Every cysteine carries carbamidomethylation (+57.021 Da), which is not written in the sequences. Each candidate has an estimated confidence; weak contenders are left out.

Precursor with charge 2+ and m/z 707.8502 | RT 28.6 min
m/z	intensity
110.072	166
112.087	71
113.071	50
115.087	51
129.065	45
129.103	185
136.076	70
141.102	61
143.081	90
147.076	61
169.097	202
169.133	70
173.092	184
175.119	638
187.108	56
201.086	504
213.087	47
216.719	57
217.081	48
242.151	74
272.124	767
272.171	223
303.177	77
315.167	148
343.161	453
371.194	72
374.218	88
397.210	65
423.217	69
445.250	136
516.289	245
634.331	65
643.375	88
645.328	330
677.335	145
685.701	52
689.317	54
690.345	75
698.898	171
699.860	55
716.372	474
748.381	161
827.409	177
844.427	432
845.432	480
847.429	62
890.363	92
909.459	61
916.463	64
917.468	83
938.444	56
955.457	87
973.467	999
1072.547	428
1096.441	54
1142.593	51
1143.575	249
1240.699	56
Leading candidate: AEAAVEQAEAAAQR
Estimated confidence: 0.99
Modified residues: none | Theoretical neutral mass: 1413.6848 Da | Precursor error: +0.7 ppm | Matched intensity: 67% | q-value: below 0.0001 | Protein match: PAS domain-containing protein (FRAAL5693, Q0RDZ1) | Protein's organism: Frankia alni | Neutral mass: 1413.686 Da | Residues whose order the peaks leave open: A1-E2
Peak annotations: 175.119 is y1 +R, 303.177 is y2 +Q, 374.218 is y3 +A, 445.250 is y4 +A, 516.289 is y5 +A, 645.328 is y6 +E, 716.372 is y7 +A, 844.427 is y8 +Q, 973.467 is y9 +E, 1072.547 is y10 +V, 1143.575 is y11 +A, 201.086 is b2 +AE, 272.124 is b3 +A, 343.161 is b4 +A, 827.409 is y8-17, 955.457 is y9-18, 173.092 is a2, 315.167 is a4, 115.087 is internal AA-28, 143.081 is internal AA, 242.151 is internal AAV, 371.194 is internal EAAV, 112.087 is Imm-R-17

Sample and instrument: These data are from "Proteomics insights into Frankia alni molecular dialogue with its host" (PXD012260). Sample from Frankia alni ACN14a. Sample conditions: strain: ACN14a. Proteolysis: trypsin. Spectrometer: Q Exactive.